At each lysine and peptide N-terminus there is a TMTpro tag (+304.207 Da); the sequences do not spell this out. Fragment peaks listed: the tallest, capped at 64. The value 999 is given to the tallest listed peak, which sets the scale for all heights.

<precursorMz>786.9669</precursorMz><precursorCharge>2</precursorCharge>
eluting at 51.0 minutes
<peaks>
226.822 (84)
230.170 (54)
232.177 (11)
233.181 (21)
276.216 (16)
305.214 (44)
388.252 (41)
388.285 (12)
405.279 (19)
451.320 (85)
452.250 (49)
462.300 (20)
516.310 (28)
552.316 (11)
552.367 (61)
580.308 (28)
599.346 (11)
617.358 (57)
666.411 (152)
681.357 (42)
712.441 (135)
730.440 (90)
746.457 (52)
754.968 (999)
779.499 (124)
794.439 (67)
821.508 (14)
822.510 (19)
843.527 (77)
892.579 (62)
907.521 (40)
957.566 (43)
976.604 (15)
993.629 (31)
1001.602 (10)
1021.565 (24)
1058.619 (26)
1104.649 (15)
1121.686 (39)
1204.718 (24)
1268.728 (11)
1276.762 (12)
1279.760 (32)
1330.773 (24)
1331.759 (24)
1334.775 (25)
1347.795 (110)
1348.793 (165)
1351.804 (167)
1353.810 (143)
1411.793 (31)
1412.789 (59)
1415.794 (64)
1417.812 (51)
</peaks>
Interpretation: M(ox)QTIINTK
Chance of being right: 99%
Could also be: none
Modifications: oxidation on M1; Chemical formula: C56[13C]14H123N13[15N]4O20S; Source protein: Alkyl hydroperoxide reductase C (ahpC, Q6MK92); Residues: 1-8; Protein's organism: Bdellovibrio bacteriovorus; Observed mass: 1571.919 Da
Ions assigned: whole tag = 305.21; y_1 = 451.32; b_1 = 452.25; b_2-CH4SO = 516.31; a_2 = 552.32; y_2 = 552.37; b_2 = 580.31; b_3-CH4SO = 617.36; y_3 = 666.41; b_3 = 681.36; b_4-CH4SO = 730.44; precursor-CH4SO++ = 754.97; y_4 = 779.50; b_4 = 794.44; b_5-CH4SO = 843.53; y_5 = 892.58; b_5 = 907.52; b_6-CH4SO = 957.57; y_6-NH3 = 976.60; y_6 = 993.63; b_6 = 1021.57; b_7-CH4SO = 1058.62; y_7-NH3 = 1104.65; y_7 = 1121.69

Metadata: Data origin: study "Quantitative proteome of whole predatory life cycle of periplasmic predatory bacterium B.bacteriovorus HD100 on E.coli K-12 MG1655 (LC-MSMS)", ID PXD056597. The biological material was derived from Bdellovibrio bacteriovorus HD100. Sample conditions: strain: HD100 and K-12 MG1655; material: cell pellet; genotype: wild type; medium: Ca/HEPES buffer. Proteins were digested with trypsin. Measurements were performed with Orbitrap Fusion Lumos as the instrument.